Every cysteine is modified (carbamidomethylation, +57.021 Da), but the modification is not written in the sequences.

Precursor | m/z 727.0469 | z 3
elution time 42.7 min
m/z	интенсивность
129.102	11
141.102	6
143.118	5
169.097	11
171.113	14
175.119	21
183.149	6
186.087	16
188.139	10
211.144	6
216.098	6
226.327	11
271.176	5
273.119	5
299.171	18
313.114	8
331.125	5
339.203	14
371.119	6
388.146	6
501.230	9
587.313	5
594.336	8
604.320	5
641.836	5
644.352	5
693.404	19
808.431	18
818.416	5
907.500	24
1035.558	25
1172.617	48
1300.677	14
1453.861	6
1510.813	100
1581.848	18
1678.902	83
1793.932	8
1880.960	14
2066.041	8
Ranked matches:
1) LGQSDPAPLQHQVDVYQKR (99%)
Modified residues: none | Calculated mass: 2178.1182 Da | Error: +0.3 ppm | Matched intensity: 91% | Cleavages seen: 15 of 18 | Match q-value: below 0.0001 | From protein: Transketolase (Tkt, P50137) | Residues: 187-205 | Measured neutral mass: 2178.119 Da
Fragment annotation: 1510.81 y12, 1678.90 y14, 1172.62 y9, 1035.56 y8, 907.50 y7, 175.12 y1, 693.40 y5, 808.43 y6, 1581.85 y13, 299.17 b3, 186.09 int GQ, 171.11 b2, 1300.68 y10, 339.20 int PLQ, 1880.96 y16, 169.10 int PA, 501.23 b5, 2066.04 y18, 594.34 y4, 1793.93 y15, 313.11 int QSD-H2O, 141.10 int PA-CO, 388.15 int GQSD, 211.14 int PL, 183.15 int PL-CO, 216.10 int QS, 641.84 y10-H2O 2+, 143.12 a2, 604.32 int PLQHQ, 273.12 int GQS, 644.35 int PAPLQH, 331.13 int QSD, 271.18 a3

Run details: Organism(s): Rattus norvegicus. Recorded for this sample: strain: Brown Norway; material: visual cortex; treatment: orchiectomy. Proteolytic enzyme: trypsin. Measured on Orbitrap Exploris 480.